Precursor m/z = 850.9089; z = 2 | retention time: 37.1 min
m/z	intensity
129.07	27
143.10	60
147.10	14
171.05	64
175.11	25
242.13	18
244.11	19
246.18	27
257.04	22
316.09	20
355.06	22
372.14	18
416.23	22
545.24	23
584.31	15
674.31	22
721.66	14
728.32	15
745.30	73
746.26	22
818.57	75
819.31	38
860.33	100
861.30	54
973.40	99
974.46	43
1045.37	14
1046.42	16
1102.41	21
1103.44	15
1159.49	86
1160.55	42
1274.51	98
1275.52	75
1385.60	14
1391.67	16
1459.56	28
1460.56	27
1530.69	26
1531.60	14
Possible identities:
  AVAGQDGEIDAEELQR (confidence 99%)
Modifications: none | Chemical formula: C69H113N21O29 | Theoretical neutral mass: 1699.8013 Da | Error: +1.1 ppm | Intensity explained: 75% | Bond coverage: 12 of 15 | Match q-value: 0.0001 | Order not fixed by the main ion series: A1-V2, G4-Q5, L14-Q15
Marked peaks: a2 (143.10) | b2 (171.05) | y1 (175.11) | b3 (242.13) | y3 (416.23) | y4 (545.24) | y5 (674.31) | b8 or y6-NH3 (728.32) | y6 (745.30) | y6 M+1 (746.26) | y7 (860.33) | y7 M+1 (861.30) | y8 (973.40) | y8 M+1 (974.46) | y9 (1102.41) | y9 M+1 (1103.44) | y10 (1159.49) | y10 M+1 (1160.55) | y11 (1274.51) | y11 M+1 (1275.52) | y12-NH3 (1385.60) | y13 (1459.56) | y13 M+1 (1460.56) | y14 (1530.69) | y14 M+1 (1531.60)

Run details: Origin (species): Xenopus laevis. Conditions of this sample: material: egg extract; extract: biotinylated H3.3 N-terminal tail peptide pull-down, streptavidin beads. The protease here was trypsin. MS/MS on Orbitrap Fusion, fragmentation by HCD. Fragment tolerance: 0.5 m/z.